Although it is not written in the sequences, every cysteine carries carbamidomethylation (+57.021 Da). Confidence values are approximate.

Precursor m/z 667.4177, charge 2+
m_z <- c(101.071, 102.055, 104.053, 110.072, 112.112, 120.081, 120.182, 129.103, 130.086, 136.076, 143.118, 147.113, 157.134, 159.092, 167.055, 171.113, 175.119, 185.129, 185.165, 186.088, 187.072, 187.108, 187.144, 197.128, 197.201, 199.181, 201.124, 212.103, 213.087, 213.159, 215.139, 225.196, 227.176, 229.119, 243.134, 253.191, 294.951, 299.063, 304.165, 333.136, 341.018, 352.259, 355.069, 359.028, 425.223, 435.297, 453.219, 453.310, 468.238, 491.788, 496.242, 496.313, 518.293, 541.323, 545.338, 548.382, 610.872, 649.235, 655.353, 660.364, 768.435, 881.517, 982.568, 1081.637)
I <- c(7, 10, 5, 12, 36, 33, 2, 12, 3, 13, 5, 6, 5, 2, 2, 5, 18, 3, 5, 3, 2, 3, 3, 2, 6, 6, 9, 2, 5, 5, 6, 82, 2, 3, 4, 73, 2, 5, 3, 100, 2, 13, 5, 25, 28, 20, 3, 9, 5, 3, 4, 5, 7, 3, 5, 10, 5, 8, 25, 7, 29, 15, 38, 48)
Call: (+26)-ILVTLLHTLER
Match confidence: 0.30
Peaks accounted for:
m/z 175.119: y1+
m/z 304.165: y2+
m/z 518.293: y4+
m/z 655.353: y5+
m/z 768.435: y6+
m/z 881.517: y7+
m/z 982.568: y8+
m/z 491.788: y8++
m/z 1081.637: y9+
m/z 541.323: y9++
m/z 253.191: b2+
m/z 352.259: b3+
m/z 453.310: b4+
m/z 435.297: b4-H2O+
m/z 548.382: b5-H2O+
m/z 112.112: a1+
m/z 225.196: a2+
m/z 185.165: int. LV-CO
m/z 187.144: int. TL-CO
m/z 197.128: int. TL-H2O
m/z 199.181: int. LL-CO
m/z 201.124: int. VT
m/z 213.159: int. LV
m/z 215.139: int. TL
m/z 227.176: int. LL
m/z 243.134: int. LE
m/z 102.055: immonium E
m/z 110.072: immonium H

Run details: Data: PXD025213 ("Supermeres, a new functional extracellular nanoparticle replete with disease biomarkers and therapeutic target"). This one is from Homo sapiens. Digestion was done with trypsin. Note that the data were acquired on Q Exactive Plus with HCD fragmentation.